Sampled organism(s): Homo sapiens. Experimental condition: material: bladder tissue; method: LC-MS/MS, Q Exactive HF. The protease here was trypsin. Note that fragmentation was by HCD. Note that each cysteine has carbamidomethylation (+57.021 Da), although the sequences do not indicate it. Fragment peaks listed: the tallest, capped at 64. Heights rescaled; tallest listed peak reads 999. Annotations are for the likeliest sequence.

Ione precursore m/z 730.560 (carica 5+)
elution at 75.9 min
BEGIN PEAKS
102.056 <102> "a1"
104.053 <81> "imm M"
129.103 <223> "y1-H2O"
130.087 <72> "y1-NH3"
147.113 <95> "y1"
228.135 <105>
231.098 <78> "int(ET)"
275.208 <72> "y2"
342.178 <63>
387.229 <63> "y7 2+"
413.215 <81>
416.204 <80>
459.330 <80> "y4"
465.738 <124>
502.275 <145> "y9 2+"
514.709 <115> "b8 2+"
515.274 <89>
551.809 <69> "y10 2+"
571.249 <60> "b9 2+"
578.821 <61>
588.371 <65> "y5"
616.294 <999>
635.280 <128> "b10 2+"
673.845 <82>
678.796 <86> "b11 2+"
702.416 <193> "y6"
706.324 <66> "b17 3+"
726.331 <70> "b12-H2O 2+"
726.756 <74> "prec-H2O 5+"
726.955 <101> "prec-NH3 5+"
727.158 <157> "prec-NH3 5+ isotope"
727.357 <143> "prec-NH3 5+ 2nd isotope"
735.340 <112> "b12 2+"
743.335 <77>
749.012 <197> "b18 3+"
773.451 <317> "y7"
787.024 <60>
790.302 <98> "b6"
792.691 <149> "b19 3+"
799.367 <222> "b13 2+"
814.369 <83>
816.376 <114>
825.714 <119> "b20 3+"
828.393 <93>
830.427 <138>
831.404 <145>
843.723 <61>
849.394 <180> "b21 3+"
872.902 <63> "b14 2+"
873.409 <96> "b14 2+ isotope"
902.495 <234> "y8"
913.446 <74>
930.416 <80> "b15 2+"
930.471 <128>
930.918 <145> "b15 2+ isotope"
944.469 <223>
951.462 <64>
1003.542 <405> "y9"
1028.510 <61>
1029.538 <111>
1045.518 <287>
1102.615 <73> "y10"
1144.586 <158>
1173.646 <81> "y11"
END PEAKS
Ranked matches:
- ERDEMETHLQSLQFDKEQMVAVTEANEALKK isolated at M+1 - 0.90
Calculated mass: 3646.7607 Da; Organism: Homo sapiens; Measured neutral mass: 3647.764 Da (M+1 peak); Order taken from the database: E1-E6, T7-H8, K16-E17, A28-L29